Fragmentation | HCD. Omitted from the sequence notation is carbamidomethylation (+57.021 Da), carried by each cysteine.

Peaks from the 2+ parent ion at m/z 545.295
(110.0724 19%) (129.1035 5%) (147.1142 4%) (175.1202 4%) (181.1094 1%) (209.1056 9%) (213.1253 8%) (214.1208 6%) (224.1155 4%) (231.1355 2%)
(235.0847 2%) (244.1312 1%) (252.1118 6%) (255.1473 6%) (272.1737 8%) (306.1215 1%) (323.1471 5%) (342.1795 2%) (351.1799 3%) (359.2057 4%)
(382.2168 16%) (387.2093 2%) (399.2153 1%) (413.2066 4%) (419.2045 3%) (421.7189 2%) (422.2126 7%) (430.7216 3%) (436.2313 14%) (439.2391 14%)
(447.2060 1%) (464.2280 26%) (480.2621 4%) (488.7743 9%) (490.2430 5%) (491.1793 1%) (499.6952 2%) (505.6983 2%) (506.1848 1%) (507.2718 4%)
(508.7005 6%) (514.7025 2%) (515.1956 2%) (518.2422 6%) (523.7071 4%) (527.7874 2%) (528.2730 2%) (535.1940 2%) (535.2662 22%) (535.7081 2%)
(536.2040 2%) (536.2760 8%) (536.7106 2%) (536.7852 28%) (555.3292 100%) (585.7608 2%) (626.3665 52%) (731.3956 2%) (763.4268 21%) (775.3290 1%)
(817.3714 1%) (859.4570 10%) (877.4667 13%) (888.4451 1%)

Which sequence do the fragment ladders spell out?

Taking the precursor at m/z 545.295 with its charge of 2+, we get a neutral mass of 1088.575 Da.

y series | from C-terminus | start H2O + H+ (19.018):
y1 175.1202: +156.1024 = R
y2 272.1737: +97.0535 = P
y3 359.2057: +87.0320 = S
y5 555.3292: +196.1235 = perhaps P + V (order unknown)
y6 626.3665: +71.0373 = A
y7 763.4268: +137.0603 = H
y8 877.4667: +114.0399 = N
Intact peptide (MH+) less the final y ion: 212.12 = a gap (residues unknown)

b series, read from the N-terminus, starting from a proton (1.007):
b ion 213.1253: +212.1180 = a gap (residues unknown)
b ion 464.2280: +251.1027 = perhaps H + N (order unknown)
b ion 535.2662: +71.0382 = A
b ion 731.3956: +196.1294 = perhaps P + V (order unknown)
The last b ion falls 340.18 short of MH+ minus water, which corresponds to a gap (residues unknown)

These steps get as far as [212.1180 Da]NHA[196.1294 Da]SPR, leaving the gaps open.

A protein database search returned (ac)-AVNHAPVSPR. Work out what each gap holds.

212.1180 Da is (ac)-AV, whose residues add up to 212.116.
196.1294 Da is PV, whose residues add up to 196.121.
The whole peptide comes to 1088.573 Da, against 1088.575 measured.

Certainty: 99%
Assignments: 555.3292 is y5, 626.3665 is y6, 536.7852 is p-NH3++, 464.2280 is b4, 535.2662 is b5, 763.4268 is y7, 110.0724 is imm(H), 382.2168 is y7++, 439.2391 is y8++, 436.2313 is a4, 877.4667 is y8, 859.4570 is y8-H2O, 209.1056 is int. HA, 488.7743 is y9++, 272.1737 is y2, 213.1253 is b2, 255.1473 is y2-NH3, 518.2422 is b5-NH3, 252.1118 is int. NH, 214.1208 is int. VN, 323.1471 is int. NHA, 175.1202 is y1, 359.2057 is y3, 480.2621 is y9-NH3++, 507.2718 is a5, 224.1155 is int. NH-CO, 430.7216 is y8-NH3++, 351.1799 is int. VNH, 342.1795 is y3-NH3, 731.3956 is b7, 181.1094 is int. HA-CO, 447.2060 is b4-NH3